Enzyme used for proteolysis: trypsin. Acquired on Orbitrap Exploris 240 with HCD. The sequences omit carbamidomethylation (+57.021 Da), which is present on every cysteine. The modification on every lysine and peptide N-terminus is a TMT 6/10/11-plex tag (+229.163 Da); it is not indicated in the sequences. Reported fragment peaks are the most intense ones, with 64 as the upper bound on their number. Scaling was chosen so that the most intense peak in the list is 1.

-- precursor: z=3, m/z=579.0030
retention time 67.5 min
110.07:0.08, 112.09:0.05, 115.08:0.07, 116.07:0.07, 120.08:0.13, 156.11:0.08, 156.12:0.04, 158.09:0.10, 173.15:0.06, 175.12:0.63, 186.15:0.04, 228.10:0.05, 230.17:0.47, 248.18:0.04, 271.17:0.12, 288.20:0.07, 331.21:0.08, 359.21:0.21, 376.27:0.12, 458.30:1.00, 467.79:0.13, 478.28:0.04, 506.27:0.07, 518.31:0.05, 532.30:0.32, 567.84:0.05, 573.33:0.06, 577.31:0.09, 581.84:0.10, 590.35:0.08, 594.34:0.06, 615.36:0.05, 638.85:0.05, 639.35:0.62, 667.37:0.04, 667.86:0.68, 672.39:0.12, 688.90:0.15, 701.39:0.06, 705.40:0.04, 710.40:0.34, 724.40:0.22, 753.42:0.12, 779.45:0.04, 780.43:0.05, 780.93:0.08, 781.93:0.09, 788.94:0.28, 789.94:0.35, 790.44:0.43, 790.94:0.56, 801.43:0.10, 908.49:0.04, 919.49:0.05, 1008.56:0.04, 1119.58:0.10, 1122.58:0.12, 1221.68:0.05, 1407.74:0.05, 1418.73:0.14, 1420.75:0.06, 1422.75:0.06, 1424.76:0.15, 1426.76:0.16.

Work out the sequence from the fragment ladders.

Precursor: m/z 579.0030; charge: 3+; neutral mass: 1733.987 Da.

y ions read from the C-terminal end; the starting point is water plus a proton (19.018):
y1 175.12: +156.10 = R
y2 288.20: +113.08 = L/I
y4 458.30: +170.10 = a gap, perhaps A + V, or G + L/I
y5 573.33: +115.03 = D
y6 672.39: +99.06 = V
y7 801.43: +129.04 = E
Remaining mass between the last y ion and MH+: 933.56 = a stretch that the mass alone does not identify

b series | from N-terminus | start H+ (1.007):
b1 359.21: +358.20 = E with the terminal +229.16
b2 506.27: +147.06 = F
b3 577.31: +71.04 = A

Between the cleavages of b 577.31 and y 801.43, by the precursor mass: 357.26 = K(+229.16)

That gives EFAKEVD<gap 170.10>LR; these steps do not settle the rest. Leu and Ile weigh the same, so both are written L.

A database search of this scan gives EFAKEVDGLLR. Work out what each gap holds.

The gap of 170.10 is GL, calculated 170.106.
Whole peptide: calculated 1734.008 Da, measured 1733.987.

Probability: 99%
Fragment ions: 458.30 -> y_4 | 667.86 -> b_8 2+ | 175.12 -> y_1 | 639.35 -> b_7 2+ | 230.17 -> whole tag | 532.30 -> b_5 2+ | 724.40 -> b_9 2+ | 359.21 -> b_1 | 688.90 -> y_10 2+ | 467.79 -> b_4 2+ | 120.08 -> Imm-F | 271.17 -> y_2-NH3 | 672.39 -> y_6 | 581.84 -> b_6 2+ | 158.09 -> y_1-NH3 | 801.43 -> y_7 | 577.31 -> b_3 | 331.21 -> a_1 | 506.27 -> b_2 | 288.20 -> y_2 | 701.39 -> internal KEVD | 573.33 -> y_5 | 615.36 -> y_9 2+ | 112.09 -> Imm-R-NH3 | 478.28 -> a_2 | 705.40 -> internal FAKE